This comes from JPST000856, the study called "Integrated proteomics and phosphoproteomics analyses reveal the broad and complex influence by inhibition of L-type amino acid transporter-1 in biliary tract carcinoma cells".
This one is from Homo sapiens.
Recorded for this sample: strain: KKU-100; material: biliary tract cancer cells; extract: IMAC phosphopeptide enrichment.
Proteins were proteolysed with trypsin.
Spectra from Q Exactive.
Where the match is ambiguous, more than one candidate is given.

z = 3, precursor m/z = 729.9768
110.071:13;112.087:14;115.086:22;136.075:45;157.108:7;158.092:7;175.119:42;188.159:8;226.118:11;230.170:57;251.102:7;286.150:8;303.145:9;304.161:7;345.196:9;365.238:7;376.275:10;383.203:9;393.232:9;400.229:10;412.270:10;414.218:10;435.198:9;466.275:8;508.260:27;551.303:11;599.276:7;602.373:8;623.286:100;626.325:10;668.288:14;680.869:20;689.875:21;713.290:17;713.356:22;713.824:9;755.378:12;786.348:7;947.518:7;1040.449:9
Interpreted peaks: immonium R-NH3 112.087, immonium Y 136.075, y1-H2O 157.108, y1-NH3 158.092, y1 175.119, cleaved tag 230.170, y2-H2O 286.150, y2 304.161, a1 365.238, int. PER 383.203, b1 393.232, int. DYR 435.198, b2 508.260, b3 623.286, b8++ 668.288, y6-H3PO4 755.378, b4 786.348, b6-NH3 1040.449
Best hit: (+229.16)-YDDYRDYDS(+79.97)PERER
Confidence: 0.98
Modified residues: a TMT 6/10/11-plex tag on the N-terminus and phosphorylation on S9
Error: -1.1 ppm
Bond coverage: 7 of 13
Taxon: Homo sapiens